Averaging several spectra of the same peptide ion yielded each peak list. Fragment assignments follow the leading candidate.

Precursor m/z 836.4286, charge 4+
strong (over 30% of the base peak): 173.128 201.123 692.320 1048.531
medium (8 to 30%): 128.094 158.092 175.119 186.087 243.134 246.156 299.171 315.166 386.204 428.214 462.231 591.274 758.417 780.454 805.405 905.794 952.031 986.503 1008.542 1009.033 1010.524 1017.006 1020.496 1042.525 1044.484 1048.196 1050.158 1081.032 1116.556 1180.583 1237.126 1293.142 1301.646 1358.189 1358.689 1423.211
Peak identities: 175.119: y1 +R; 246.156: y2 +A; 462.231: y4 +SE; 591.274: y5 +E; 692.320: y6 +T; 805.405: y7 +L; 1020.496: y9 +NT; 1017.006: y17 2+; 1081.032: y18 2+ +Q; 1116.556: y19 2+ +A; 1180.583: y20 2+ +Q; 1237.126: y21 2+ +L; 1301.646: y22 2+ +E; 1358.189: y23 2+ +I; 905.794: y23 3+; 986.503: y25 3+ +LE; 1048.196: y27 3+ +NA; 201.123: b2 +TV; 315.166: b3 +N; 386.204: b4 +A; 158.092: y1-NH3; 1293.142: y22-NH3 2+; 173.128: a2; 186.087: internal-NA; 243.134: internal-LE; 299.171: internal-NAL; 428.214: internal-NALE; 1048.531: y27 3+ isotope; 1358.689: y23 2+ isotope
Match: TVNALEIELQAQHNLRYSLENTLTESEAR - high, 99%
Modified residues: none
Chemical formula: C142H232N42O51
Calculated mass: 3341.6852 Da
Share of listed intensity explained: 79%
Protein's organism: Homo sapiens

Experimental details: Sample from Homo sapiens. The technique used to fragment the peptides was HCD.